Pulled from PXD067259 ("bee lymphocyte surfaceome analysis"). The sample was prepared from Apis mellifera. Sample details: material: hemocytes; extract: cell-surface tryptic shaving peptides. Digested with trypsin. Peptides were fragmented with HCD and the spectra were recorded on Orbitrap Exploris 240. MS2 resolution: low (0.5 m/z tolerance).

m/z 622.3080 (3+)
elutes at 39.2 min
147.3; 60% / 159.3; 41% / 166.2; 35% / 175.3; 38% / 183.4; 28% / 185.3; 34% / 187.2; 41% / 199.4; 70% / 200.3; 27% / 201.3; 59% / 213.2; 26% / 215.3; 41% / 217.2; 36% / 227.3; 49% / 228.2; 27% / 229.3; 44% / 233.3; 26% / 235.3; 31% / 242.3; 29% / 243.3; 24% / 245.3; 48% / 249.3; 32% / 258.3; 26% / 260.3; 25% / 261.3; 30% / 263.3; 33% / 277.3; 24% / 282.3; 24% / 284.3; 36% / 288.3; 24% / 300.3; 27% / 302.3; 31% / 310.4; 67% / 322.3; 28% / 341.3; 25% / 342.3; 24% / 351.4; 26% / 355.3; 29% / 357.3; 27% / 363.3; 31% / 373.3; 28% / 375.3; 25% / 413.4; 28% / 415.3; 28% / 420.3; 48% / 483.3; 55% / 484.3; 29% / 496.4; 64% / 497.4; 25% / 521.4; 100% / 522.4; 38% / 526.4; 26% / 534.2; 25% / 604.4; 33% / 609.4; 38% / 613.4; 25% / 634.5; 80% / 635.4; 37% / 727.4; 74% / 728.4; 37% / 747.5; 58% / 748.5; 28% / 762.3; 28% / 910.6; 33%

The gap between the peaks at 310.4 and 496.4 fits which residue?
Observed difference: 186.0. Matching residue: tryptophan (W). Residue mass: 186.1.

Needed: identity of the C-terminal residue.
K = lysine.

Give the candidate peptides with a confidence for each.
PM(+15.99)PPSSNVESTLIWYK [0.99]

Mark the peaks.
147.3: y1 +K; 310.4: y2 +Y; 496.4: y3 +W; 609.4: y4 +I; 910.6: y7 +STL; 245.3: b2 +PM(+15.99); 526.4: b5 +PPS; 613.4: b6 +S; 727.4: b7 +N; 217.2: a2; 159.3: imm. W; 497.4: y3 iso1; 728.4: b7 iso1

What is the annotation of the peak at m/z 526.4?
Peak m/z 526.4 -> b5: the first 5 residues (PMPPS), charge 1+.

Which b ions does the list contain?
b2, b5, b6 and b7.

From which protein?
Sodium/potassium-transporting ATPase subunit beta-2 (408722, A0A7M7R6N0), residues 95 to 110.

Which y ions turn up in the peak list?
y1, y2, y3, y4 and y7.